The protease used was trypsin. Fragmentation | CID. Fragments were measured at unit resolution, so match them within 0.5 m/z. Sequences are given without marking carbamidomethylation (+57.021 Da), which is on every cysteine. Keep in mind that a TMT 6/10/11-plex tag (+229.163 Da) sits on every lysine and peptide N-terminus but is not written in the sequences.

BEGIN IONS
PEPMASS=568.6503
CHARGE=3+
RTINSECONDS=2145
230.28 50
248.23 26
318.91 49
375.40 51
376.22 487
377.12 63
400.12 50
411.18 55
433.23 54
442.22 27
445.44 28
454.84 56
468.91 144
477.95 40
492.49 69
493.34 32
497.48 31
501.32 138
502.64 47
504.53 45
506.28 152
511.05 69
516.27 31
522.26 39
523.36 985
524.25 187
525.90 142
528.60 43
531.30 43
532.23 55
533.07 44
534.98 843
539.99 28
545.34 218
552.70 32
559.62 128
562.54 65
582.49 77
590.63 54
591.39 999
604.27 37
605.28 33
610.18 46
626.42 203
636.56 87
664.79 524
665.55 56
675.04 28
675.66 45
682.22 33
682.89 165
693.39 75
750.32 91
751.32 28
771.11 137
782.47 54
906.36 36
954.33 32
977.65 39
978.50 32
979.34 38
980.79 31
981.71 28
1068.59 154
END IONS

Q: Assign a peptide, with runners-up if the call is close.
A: TSNSYTAGGLFK
Reliability: very high, 99%

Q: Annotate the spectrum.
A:
mz,ion
376.22,y1
523.36,y2
636.56,y3
693.39,y4
750.32,y5
532.23,b3
782.47,b5
442.22,b6^2
954.33,b7
1068.59,b9
534.98,b9^2
591.39,b10^2
664.79,b11^2
468.91,b7-H2O^2
525.90,b9-H2O^2
506.28,b8^2 or y2-NH3
377.12,y1 13C
524.25,y2 13C
751.32,y5 13C

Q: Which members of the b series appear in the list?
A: b3, b5, b6, b7, b9, b10 and b11.

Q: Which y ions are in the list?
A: y1, y2, y3, y4 and y5.

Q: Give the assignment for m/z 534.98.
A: The peak at m/z 534.98 belongs to b9^2, i.e. the first 9 residues (TSNSYTAGG), charge 2+.